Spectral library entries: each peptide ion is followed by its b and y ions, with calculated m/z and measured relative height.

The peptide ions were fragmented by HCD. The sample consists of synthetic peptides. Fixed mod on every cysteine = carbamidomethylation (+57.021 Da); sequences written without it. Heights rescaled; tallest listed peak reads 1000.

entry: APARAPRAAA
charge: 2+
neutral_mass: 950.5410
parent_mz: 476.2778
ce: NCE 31
mzs: [161.0921, 169.0972, 356.7143, 360.7168, 396.2354, 431.7539, 440.7592, 467.2725, 485.2831, 556.3202]
intensities: [60, 80, 30, 200, 120, 50, 1000, 160, 130, 200]
ann: ["y2", "b2", "y7++", "b7++", "b4", "b9++", "y9++", "b5", "y5", "y6"]

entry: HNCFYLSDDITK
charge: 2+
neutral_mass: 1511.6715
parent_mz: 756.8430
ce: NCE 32
mzs: [147.1128, 248.1605, 252.1091, 361.2445, 412.1398, 476.2715, 559.2082, 591.2985, 678.3304, 683.7902, 722.2715, 791.4146, 835.3556, 922.3876, 954.4778, 1037.4146, 1101.5463, 1152.4415, 1261.5769, 1265.5255, 1366.5732, 1375.6199]
intensities: [390, 880, 1000, 230, 160, 330, 260, 120, 370, 20, 420, 300, 380, 30, 300, 180, 330, 820, 510, 210, 70, 460]
ann: ["y1", "y2", "b2", "y3", "b3", "y4", "b4", "y5", "y6", "b11++", "b5", "y7", "b6", "b7", "y8", "b8", "y9", "b9", "y10", "b10", "b11", "y11"]

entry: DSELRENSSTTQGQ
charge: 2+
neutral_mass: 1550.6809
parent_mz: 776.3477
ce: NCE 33
mzs: [147.0764, 203.0663, 204.0979, 332.1089, 332.1565, 433.2041, 445.1929, 466.2094, 534.2518, 601.2940, 703.3131, 730.3366, 844.3795, 931.4116, 1018.4436, 1107.5026, 1119.4912, 1220.5389, 1348.5975, 1349.6292, 1405.6190]
intensities: [840, 90, 1000, 130, 260, 160, 30, 70, 40, 260, 120, 130, 250, 270, 300, 50, 370, 340, 280, 140, 140]
ann: ["y1", "b2", "y2", "b3", "y3", "y4", "b4", "b8++", "y5", "b5", "b13++", "b6", "b7", "b8", "b9", "y10", "b10", "b11", "b12", "y12", "b13"]

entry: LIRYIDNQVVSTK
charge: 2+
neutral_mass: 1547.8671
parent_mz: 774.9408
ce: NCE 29
mzs: [147.1128, 248.1605, 335.1925, 383.2765, 434.2609, 508.7798, 558.3140, 774.4509, 775.4308, 1016.5524, 1115.6207, 1214.6892, 1301.7212]
intensities: [20, 30, 70, 10, 30, 40, 20, 70, 1000, 30, 40, 50, 20]
ann: ["y1", "y2", "y3", "b3", "y4", "b8++", "b9++", "b6", "y7", "b8", "b9", "b10", "b11"]

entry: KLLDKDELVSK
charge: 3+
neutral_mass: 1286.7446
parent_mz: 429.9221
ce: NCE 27
mzs: [147.1128, 234.1448, 242.1863, 333.2133, 355.2704, 357.2133, 409.7346, 421.7346, 446.2973, 467.2480, 470.2973, 478.2766, 523.7900, 527.8108, 571.3268, 575.3399, 580.3321, 598.3923, 690.3668, 818.4618, 842.4618, 933.4888, 955.5459]
intensities: [240, 450, 40, 190, 60, 100, 150, 40, 170, 220, 140, 60, 740, 60, 130, 190, 1000, 80, 220, 80, 30, 200, 50]
ann: ["y1", "y2", "b2", "y3", "b3", "b6++", "y7++", "b7++", "y4", "y8++", "b4", "b8++", "y9++", "b9++", "b10++", "y5", "y10++", "b5", "y6", "y7", "b7", "y8", "b8"]

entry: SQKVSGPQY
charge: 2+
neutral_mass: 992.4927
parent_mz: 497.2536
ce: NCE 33
mzs: [182.0812, 216.0979, 310.1397, 342.6874, 344.1928, 407.1925, 443.2613, 464.2140, 530.2933, 587.3148, 650.3144, 684.3675, 778.4094, 812.4261]
intensities: [1000, 570, 50, 230, 90, 230, 350, 90, 180, 730, 40, 100, 550, 240]
ann: ["y1", "b2", "y2", "b7++", "b3", "y3", "b4", "y4", "b5", "b6", "y6", "b7", "y7", "b8"]

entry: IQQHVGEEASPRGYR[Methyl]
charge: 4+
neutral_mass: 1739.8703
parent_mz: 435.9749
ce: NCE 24
mzs: [242.1499, 254.1373, 303.6715, 331.6903, 375.2063, 410.7249, 412.2107, 457.8970, 475.2462, 500.5832, 507.2674, 539.7675, 540.2595, 543.2693, 568.2782, 617.8124, 686.3419]
intensities: [80, 40, 30, 20, 10, 150, 50, 220, 140, 260, 110, 120, 40, 630, 1000, 340, 180]
ann: ["b2", "b4++", "b5++", "y5++", "y6++", "y7++", "y11+++", "y12+++", "y8++", "y13+++", "b4", "y9++", "b10++", "y14+++", "y10++", "y11++", "y12++"]

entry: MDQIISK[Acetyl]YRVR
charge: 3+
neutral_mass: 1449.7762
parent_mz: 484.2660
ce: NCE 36
mzs: [175.1190, 247.0747, 274.1874, 297.1795, 375.1333, 382.2323, 425.7483, 430.2885, 482.2903, 538.8324, 593.3518, 602.8617, 660.3751, 763.4573, 850.4894, 963.5734, 1076.6575]
intensities: [290, 180, 70, 30, 140, 40, 550, 10, 1000, 720, 60, 800, 790, 50, 190, 110, 20]
ann: ["y1", "b2", "y2", "y4++", "b3", "y5++", "y6++", "y3", "y7++", "y8++", "y4", "y9++", "y10++", "y5", "y6", "y7", "y8"]

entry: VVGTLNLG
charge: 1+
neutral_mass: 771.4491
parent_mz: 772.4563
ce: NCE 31
mzs: [189.1234, 199.1441, 256.1656, 303.1663, 357.2133, 416.2504, 470.2973, 584.3402, 673.3879, 697.4243]
intensities: [188, 862, 325, 350, 1000, 175, 275, 712, 112, 612]
ann: ["y2", "b2", "b3", "y3", "b4", "y4", "b5", "b6", "y7", "b7"]

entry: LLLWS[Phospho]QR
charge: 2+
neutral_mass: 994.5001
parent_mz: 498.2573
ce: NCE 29
mzs: [175.1190, 227.1754, 303.1775, 340.2595, 385.1733, 441.7153, 470.1759, 656.2552, 769.3393, 882.4233]
intensities: [90, 1000, 150, 80, 200, 40, 190, 260, 580, 140]
ann: ["y1", "b2", "y2", "b3", "y5++", "y6++", "y3", "y4", "y5", "y6"]